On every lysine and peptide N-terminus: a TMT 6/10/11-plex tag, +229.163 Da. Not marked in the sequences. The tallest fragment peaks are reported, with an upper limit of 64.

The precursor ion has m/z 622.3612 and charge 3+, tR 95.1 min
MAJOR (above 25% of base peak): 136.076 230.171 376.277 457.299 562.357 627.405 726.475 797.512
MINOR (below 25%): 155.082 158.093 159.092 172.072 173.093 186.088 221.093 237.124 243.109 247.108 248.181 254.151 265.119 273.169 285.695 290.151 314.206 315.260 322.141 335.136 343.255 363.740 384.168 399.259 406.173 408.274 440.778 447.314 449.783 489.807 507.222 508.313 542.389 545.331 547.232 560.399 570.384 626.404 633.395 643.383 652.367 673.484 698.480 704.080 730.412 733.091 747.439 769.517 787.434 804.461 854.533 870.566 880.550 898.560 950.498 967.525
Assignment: INLGVATYGNAWK
Est. probability: 0.99
Precursor mass error: +0.3 ppm; Cleavages seen: 12 of 12; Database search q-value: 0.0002; Protein: Chitinase-like protein Idgf2 (Idgf2, Q9V3D4); Residues: 292-304; Neutral mass: 1864.062 Da; Stretches of unproven order: none
Fragment matches:
- 136.076: Y immonium
- 155.082: internal AT-H2O
- 158.093: internal NA-CO
- 159.092: W immonium
- 172.072: internal GN
- 173.093: internal AT
- 186.088: internal NA
- 221.093: internal YG
- 230.171: whole tag
- 237.124: internal TY-CO
- 243.109: internal GNA
- 247.108: internal TY-H2O
- 265.119: internal TY
- 273.169: y2-NH3^2
- 315.260: a1
- 322.141: internal TYG
- 335.136: internal YGN
- 343.255: b1
- 376.277: y1
- 406.173: internal YGNA
- 457.299: b2
- 542.389: a3
- 545.331: y2-NH3
- 562.357: y2
- 570.384: b3
- 627.405: b4
- 633.395: y3
- 698.480: a5
- 726.475: b5
- 730.412: y4-NH3
- 747.439: y4
- 769.517: a6
- 787.434: y5-NH3
- 797.512: b6
- 804.461: y5
- 870.566: a7
- 880.550: b7-H2O
- 898.560: b7
- 950.498: y6-NH3
- 967.525: y6

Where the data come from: The biological material was derived from Drosophila melanogaster. Conditions of this sample: run type: fraction series; strain: w1118; material: thorax (skeletal muscle), male; mixed conditions: age 1 week and 8 weeks; fraction: 15. The peptides come from proteins digested with trypsin. Which instrument and fragmentation? Orbitrap Fusion and HCD.